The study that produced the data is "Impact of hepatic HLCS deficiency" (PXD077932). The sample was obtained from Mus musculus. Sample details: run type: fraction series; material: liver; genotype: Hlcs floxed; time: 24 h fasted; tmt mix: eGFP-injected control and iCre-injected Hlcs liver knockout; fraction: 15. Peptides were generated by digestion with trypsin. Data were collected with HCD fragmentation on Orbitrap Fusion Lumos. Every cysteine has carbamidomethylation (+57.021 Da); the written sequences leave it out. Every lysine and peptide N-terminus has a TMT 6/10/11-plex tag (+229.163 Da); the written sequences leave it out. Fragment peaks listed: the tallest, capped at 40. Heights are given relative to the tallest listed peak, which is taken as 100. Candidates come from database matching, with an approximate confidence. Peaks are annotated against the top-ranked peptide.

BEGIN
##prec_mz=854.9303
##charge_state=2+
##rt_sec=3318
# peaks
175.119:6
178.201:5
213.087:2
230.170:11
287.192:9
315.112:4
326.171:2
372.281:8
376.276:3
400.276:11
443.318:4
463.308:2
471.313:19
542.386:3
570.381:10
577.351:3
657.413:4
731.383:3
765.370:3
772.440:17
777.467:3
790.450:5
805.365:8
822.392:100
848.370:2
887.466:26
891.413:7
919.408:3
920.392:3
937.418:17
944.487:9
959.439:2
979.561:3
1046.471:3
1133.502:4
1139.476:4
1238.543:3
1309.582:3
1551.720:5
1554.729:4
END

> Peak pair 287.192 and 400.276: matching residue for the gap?
That is a gap of 113.084, so it matches leucine or isoleucine (L/I) (residue mass 113.084).

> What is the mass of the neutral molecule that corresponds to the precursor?
M = (m/z − 1.00728) × 2 = 1707.846 Da.

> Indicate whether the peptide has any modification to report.
Yes. The peptide carries the following: deamidation on N7.

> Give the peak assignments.
175.119  y1
230.170  tag ion
287.192  b1
315.112  int GPC
372.281  a2
400.276  b2
443.318  a3
471.313  b3
542.386  a4
570.381  b4
657.413  b5
765.370  y6
772.440  b6
805.365  y7-NH3
822.392  y7
887.466  b7
920.392  y8-NH3
937.418  y8
944.487  b8
1139.476  y10
1238.543  y11
1309.582  y12

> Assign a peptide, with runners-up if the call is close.
GLAVSDN(deam)GPCLGYR
ID confidence: near certain, 99%
Alternative assignments: none found

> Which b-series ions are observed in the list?
b1, b2, b3, b4, b5, b6, b7 and b8.

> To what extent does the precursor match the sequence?
Theory gives m/z 854.9299; the error is then +0.4 ppm.

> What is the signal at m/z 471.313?
What appears at m/z 471.313 is b3, namely the first 3 residues (GLA), charge 1+.